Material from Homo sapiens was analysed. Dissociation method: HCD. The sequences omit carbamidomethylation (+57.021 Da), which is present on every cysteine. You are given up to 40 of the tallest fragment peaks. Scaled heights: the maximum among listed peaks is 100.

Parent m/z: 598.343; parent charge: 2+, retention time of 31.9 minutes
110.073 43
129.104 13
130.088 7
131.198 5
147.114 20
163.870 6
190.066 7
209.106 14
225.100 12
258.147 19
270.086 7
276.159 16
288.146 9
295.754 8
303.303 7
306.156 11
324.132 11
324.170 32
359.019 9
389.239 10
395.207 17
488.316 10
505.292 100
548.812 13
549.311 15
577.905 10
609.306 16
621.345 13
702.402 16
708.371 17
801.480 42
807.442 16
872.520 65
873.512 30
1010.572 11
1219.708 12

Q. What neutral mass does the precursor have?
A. By the relation M = (m/z − 1.00728) × 2, M is 1194.671 Da.

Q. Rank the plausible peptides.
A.
#1 VSHAVDVVLEK - confident, 99%

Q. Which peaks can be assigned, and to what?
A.
505.292	y(9) 2+
872.520	y(8)
110.073	imm(H)
801.480	y(7)
324.170	b(3)
147.114	y(1)
258.147	y(2)-H2O
395.207	b(4)
708.371	b(7)
276.159	y(2)
807.442	b(8)
609.306	b(6)
702.402	y(6)
549.311	y(10) 2+ isotope
209.106	int. HA
129.104	y(1)-H2O
548.812	y(10) 2+
225.100	int. SH
306.156	b(3)-H2O
389.239	y(3)
488.316	y(4)
130.088	y(1)-NH3

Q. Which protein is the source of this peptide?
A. Perilipin-5 (PLIN5, Q00G26), residues 147 to 157.